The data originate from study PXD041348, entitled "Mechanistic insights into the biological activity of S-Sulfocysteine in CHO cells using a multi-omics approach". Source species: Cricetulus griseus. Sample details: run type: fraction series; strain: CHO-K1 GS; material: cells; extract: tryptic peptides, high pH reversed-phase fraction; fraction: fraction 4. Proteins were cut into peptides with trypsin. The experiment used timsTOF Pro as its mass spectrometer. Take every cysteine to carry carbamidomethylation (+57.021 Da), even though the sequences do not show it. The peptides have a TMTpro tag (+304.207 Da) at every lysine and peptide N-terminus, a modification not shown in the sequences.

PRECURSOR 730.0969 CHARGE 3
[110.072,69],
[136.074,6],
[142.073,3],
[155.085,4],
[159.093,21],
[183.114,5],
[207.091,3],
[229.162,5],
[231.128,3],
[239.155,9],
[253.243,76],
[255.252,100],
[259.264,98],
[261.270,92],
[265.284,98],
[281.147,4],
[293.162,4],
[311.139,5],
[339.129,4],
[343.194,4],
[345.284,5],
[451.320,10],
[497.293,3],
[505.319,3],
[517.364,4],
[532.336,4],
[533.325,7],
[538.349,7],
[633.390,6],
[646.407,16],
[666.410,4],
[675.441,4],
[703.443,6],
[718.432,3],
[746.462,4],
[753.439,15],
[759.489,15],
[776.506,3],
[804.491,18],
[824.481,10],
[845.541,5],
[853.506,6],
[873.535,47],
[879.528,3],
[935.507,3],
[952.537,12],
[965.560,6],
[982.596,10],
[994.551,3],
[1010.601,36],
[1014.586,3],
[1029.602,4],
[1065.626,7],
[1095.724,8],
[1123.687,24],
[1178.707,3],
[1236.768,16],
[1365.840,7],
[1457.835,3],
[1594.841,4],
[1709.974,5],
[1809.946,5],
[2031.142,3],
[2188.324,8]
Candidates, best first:
1. IDLLNHLIQASQSK (good, 90%)
PTMs: only the fixed ones; Chemical formula: C85[13C]14H168N22[15N]4O28; Matched intensity: 33%; Backbone bonds with an ion: 12 of 13
Peak assignments: {"110.072": "imm H", "451.320": "y1", "497.293": "b6-NH3^2", "533.325": "b2", "538.349": "y2", "646.407": "b3", "666.410": "y3", "718.432": "b10^2", "753.439": "y4", "759.489": "b4", "824.481": "y5", "845.541": "a5", "873.535": "b5", "935.507": "y6-NH3", "952.537": "y6", "982.596": "a6", "1010.601": "b6", "1065.626": "y7", "1123.687": "b7", "1178.707": "y8", "1236.768": "b8"}